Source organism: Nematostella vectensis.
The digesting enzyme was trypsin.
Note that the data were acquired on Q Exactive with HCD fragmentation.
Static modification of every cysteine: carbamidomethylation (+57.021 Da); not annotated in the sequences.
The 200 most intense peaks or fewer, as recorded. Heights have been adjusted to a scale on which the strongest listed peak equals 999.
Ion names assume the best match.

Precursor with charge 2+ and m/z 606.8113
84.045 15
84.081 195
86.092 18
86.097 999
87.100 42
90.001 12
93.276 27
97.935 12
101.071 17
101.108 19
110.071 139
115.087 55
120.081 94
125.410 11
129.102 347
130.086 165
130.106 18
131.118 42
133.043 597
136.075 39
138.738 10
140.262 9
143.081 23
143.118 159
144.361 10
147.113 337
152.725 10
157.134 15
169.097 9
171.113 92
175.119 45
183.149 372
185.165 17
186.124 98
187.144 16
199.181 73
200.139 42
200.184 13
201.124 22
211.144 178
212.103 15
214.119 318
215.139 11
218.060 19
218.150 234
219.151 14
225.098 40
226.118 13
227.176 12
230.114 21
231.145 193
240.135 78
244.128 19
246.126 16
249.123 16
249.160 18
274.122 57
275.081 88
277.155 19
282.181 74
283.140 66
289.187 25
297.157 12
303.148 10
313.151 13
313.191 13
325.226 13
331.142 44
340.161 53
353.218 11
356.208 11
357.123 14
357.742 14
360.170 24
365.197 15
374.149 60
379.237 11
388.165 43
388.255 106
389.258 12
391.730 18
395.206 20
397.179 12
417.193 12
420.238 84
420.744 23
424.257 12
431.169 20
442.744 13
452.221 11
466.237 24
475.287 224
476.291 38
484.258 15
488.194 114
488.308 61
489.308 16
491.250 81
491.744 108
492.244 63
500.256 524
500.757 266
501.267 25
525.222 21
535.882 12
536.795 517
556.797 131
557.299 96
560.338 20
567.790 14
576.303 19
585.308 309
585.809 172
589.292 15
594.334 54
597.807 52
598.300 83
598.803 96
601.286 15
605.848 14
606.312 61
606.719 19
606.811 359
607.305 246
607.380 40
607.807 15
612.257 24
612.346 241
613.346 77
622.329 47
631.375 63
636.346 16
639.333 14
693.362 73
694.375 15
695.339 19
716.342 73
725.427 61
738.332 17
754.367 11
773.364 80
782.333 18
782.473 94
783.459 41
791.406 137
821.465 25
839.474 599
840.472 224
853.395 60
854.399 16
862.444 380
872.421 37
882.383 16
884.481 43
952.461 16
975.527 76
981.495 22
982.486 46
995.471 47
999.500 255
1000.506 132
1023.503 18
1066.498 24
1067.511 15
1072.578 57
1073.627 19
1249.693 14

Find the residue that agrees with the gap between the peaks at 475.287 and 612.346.
The observed gap, 137.059, agrees with the residue mass of histidine (H), 137.059.

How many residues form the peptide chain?
Number of residues: 12.

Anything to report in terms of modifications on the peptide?
Yes. The peptide carries the following: carbamylation on the N-terminus.

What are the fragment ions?
  147.113 y(1)
  218.150 y(2)
  388.255 y(4)
  475.287 y(5)
  612.346 y(6)
  725.427 y(7)
  391.730 y(8)^2
  839.474 y(9)
  420.238 y(9)^2
  999.500 y(10)
  500.256 y(10)^2
  556.797 y(11)^2
  214.119 b(2)
  374.149 b(3)
  431.169 b(4)
  488.194 b(5)
  738.332 b(7)
  882.383 b(9)
  995.471 b(10)
  1066.498 b(11)
  129.102 y(1)-H2O
  130.086 y(1)-NH3
  200.139 y(2)-H2O
  201.124 y(2)-NH3
  594.334 y(6)-H2O
  821.465 y(9)-H2O
  981.495 y(10)-H2O
  982.486 y(10)-NH3
  491.250 y(10)-H2O^2
  491.744 y(10)-NH3^2
  186.124 a(2)
  597.807 p-H2O^2
  598.300 p-NH3^2
  606.811 p^2
  143.118 int GI-CO
  171.113 int GI
  218.060 int CG
  225.098 int HS
  246.126 int LC-CO
  274.122 int LC
  275.081 int CGG
  331.142 int LCG
  388.165 int LCGG
  395.206 int GIHS
  84.081 K-NH3 immonium
  86.097 L/I immonium
  101.108 K immonium
  110.071 H immonium
  133.043 C(cam) immonium
  87.100 L/I immonium iso1
  130.106 y(1)-H2O iso1
  219.151 y(2) iso1
  389.258 y(4) iso1
  420.744 y(9)^2 iso1
  476.291 y(5) iso1
  492.244 y(10)-NH3^2 iso1
  500.757 y(10)^2 iso1
  557.299 y(11)^2 iso1
  598.803 p-NH3^2 iso1
  613.346 y(6) iso1
  840.472 y(9) iso1
  1000.506 y(10) iso1

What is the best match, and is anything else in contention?
[Carbamyl]-GLCGGIHSGLAK
Assignment confidence: 85%

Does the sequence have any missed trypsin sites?
None present.